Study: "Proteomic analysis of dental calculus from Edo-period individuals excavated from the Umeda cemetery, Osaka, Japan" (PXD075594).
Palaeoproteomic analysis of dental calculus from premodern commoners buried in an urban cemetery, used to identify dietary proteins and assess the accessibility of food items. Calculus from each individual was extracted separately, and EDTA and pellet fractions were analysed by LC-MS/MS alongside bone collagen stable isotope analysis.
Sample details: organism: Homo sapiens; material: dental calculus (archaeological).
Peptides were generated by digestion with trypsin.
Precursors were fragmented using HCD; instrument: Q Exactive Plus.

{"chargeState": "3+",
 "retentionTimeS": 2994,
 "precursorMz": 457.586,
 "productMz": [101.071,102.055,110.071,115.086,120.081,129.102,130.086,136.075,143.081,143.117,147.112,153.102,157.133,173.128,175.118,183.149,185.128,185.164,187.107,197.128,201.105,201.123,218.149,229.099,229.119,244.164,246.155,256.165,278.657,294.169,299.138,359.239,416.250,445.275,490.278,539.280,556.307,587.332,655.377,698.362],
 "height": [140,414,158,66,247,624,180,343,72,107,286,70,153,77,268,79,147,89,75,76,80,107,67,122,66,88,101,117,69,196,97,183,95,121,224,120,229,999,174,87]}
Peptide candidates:
#1 KVEAQVEPMIAR - near certain
Modified residues: none | Formula: C59H103N17O18S | Monoisotopic mass: 1369.7388 Da | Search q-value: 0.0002 | Measured neutral mass: 1369.736 Da
Fragment ions: [(101.07, "immonium Q"), (102.06, "immonium E"), (175.12, "y1"), (246.16, "y2"), (278.66, "b5(2+)"), (294.17, "y5(2+)"), (359.24, "y3"), (490.28, "y4"), (539.28, "b5-17"), (556.31, "b5"), (587.33, "y5"), (655.38, "b6"), (698.36, "y6-18")]